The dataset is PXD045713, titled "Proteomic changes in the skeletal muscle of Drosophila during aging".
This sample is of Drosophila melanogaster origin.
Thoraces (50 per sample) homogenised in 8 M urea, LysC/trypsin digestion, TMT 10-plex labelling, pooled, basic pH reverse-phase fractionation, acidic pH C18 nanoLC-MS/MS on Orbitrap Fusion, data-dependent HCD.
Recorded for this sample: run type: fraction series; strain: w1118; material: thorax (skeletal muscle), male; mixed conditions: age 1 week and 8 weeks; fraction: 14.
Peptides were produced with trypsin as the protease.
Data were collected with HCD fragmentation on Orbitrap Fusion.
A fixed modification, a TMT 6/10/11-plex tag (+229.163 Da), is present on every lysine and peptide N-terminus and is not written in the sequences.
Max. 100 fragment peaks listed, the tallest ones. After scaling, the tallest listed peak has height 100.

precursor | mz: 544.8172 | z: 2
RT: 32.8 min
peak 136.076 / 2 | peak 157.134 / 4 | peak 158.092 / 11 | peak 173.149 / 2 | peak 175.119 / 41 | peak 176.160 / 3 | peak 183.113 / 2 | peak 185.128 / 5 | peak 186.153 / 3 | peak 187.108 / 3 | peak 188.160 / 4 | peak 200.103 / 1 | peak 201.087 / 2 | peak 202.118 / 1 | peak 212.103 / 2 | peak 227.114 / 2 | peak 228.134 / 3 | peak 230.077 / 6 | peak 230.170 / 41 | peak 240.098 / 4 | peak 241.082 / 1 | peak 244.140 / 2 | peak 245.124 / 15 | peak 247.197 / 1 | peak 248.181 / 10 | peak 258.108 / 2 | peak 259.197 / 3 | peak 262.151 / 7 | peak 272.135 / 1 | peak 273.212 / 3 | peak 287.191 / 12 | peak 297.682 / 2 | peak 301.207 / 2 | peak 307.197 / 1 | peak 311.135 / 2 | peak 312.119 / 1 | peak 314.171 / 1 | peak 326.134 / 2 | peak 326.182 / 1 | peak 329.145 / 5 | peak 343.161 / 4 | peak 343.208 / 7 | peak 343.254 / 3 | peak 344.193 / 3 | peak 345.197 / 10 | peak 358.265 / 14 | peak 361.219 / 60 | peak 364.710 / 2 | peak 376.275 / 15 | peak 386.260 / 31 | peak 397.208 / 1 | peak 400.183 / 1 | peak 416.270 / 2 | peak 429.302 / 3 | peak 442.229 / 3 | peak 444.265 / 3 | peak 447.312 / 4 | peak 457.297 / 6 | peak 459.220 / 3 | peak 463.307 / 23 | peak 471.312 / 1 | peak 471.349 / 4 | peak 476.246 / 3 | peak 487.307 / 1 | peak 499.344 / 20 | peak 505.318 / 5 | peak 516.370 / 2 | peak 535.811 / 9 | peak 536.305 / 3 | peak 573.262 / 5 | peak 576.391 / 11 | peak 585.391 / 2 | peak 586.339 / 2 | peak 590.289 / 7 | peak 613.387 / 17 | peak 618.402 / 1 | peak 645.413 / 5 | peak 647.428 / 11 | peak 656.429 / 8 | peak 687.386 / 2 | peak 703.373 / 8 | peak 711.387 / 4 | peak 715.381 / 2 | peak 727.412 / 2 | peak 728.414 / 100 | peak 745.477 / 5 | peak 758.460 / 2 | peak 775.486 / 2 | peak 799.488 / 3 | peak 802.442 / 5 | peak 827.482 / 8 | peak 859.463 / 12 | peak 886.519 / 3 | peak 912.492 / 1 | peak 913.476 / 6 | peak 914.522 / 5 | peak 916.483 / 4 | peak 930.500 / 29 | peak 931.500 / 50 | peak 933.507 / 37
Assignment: GVINDVSR - almost certain
Chemical formula: C43[13C]4H82N13[15N]O15
Mass error: +0.9 ppm
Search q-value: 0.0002
Neutral mass: 1087.620 Da
Residues the ladder does not order: none
What each peak is: y1-NH3 (158.092) | y1 (175.119) | internal-VS (187.108) | internal-IN (228.134) | internal-ND (230.077) | cleaved tag (230.170) | y2-H2O (244.140) | y2-NH3 (245.124) | a1 (259.197) | y2 (262.151) | b1 (287.191) | internal-NDV (329.145) | internal-IND (343.161) | y3-H2O (343.208) | y3-NH3 (344.193) | a2 (358.265) | y3 (361.219) | b2 (386.260) | internal-VIND (442.229) | y4-NH3 (459.220) | a3 (471.349) | y4 (476.246) | b3 (499.344) | prec-H2O++ (535.811) | prec-NH3++ (536.305) | y5-NH3 (573.262) | a4 (585.391) | y5 (590.289) | b4 (613.387) | y6 (703.373) | b5-NH3 (711.387) | b5 (728.414) | a6 (799.488) | y7 (802.442) | b6 (827.482) | a7 (886.519) | b7 (914.522)